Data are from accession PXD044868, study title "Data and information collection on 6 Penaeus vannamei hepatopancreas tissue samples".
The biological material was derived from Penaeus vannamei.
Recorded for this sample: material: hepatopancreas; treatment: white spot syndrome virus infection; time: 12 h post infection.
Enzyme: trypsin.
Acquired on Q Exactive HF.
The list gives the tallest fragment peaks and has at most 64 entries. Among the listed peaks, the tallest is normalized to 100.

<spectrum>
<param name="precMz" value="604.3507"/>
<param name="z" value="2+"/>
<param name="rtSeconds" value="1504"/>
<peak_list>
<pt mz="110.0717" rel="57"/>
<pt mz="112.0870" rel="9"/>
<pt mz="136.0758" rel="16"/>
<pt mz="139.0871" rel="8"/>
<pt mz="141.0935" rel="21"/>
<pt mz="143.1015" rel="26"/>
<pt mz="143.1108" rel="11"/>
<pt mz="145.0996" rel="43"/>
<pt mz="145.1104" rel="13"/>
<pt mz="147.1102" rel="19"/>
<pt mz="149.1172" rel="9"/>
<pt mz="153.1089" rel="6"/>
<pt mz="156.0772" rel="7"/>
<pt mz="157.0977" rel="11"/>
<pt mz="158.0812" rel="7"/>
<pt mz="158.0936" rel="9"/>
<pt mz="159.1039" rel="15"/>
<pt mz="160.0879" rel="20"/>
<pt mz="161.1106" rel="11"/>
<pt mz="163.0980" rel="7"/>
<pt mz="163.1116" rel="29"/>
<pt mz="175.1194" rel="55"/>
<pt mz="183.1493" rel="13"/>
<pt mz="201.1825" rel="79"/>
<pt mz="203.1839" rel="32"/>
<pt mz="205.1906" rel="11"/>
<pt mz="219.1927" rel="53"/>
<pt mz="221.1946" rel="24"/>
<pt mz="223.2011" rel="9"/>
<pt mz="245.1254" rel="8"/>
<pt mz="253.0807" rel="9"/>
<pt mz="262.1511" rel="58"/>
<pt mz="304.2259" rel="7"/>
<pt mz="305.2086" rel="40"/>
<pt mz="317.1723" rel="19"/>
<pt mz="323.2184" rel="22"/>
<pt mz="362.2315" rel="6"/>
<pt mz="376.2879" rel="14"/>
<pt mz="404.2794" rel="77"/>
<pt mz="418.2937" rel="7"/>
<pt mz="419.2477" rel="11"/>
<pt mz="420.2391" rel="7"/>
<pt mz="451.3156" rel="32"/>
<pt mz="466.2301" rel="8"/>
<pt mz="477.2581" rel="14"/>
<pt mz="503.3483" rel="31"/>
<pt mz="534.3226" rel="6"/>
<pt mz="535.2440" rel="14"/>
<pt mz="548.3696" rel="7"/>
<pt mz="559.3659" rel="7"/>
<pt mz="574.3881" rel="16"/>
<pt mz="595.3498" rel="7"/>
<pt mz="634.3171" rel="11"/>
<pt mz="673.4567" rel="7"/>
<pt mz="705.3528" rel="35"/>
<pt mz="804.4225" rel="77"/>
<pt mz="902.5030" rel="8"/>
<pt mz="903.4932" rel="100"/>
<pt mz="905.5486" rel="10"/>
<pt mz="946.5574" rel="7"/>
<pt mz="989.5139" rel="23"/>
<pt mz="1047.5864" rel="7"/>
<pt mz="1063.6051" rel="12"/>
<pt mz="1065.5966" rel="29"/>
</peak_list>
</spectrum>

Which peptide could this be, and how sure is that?
[+304.2054]-VVAVSGESR (confidence 0.99)

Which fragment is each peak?
175.1194 [y1], 262.1511 [y2], 535.2440 [y5], 634.3171 [y6], 705.3528 [y7], 804.4225 [y8], 404.2794 [b1], 503.3483 [b2], 574.3881 [b3], 673.4567 [b4], 946.5574 [b7], 158.0936 [y1-NH3], 245.1254 [y2-NH3], 376.2879 [a1], 595.3498 [precursor-H2O^2], 112.0870 [Imm-R-NH3]